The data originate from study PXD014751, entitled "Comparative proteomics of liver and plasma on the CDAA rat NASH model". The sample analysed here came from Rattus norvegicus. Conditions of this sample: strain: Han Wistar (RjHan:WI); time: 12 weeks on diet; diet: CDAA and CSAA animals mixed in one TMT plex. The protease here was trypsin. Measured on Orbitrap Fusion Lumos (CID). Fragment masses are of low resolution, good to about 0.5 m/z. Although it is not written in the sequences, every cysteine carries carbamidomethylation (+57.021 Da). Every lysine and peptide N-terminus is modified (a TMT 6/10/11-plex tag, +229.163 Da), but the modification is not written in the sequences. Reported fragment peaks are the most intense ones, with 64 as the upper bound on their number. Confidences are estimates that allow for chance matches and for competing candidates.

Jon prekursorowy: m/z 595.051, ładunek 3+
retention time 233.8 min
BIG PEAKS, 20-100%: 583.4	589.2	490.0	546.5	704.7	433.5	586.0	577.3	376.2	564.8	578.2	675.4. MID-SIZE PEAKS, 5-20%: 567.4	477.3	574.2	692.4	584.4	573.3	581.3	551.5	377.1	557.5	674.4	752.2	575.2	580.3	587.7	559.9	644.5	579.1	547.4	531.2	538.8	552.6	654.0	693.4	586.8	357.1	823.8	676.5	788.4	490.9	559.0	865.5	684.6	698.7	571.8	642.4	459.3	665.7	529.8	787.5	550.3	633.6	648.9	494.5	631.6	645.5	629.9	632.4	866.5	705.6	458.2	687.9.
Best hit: LPALQILLTNTK
Confidence: 0.99
Also possible: none
Modifications: only the fixed ones
Elemental formula: C77[13C]8H149N17[15N]2O21
Calculated monoisotopic mass: 1782.1385 Da
Explained intensity: 44%
Bond coverage: 6 of 11
Protein's organism: Rattus norvegicus
Precursor neutral mass: 1782.131 Da
Residues whose order the peaks leave open: L1-L4, Q5-I6, T9-N10
Annotated peaks: y1 (376.2) | b6++ (433.5) | y2-H2O (459.3) | y2 (477.3) | b7++ (490.0) | b8++ (546.5) | y8++ (580.3) | p-H2O+++ (589.2) | b10++ (654.0) | y4-H2O (674.4) | y4 (692.4) | y4 13C (693.4) | b11++ (704.7) | y5-H2O (787.5) | b6 (865.5)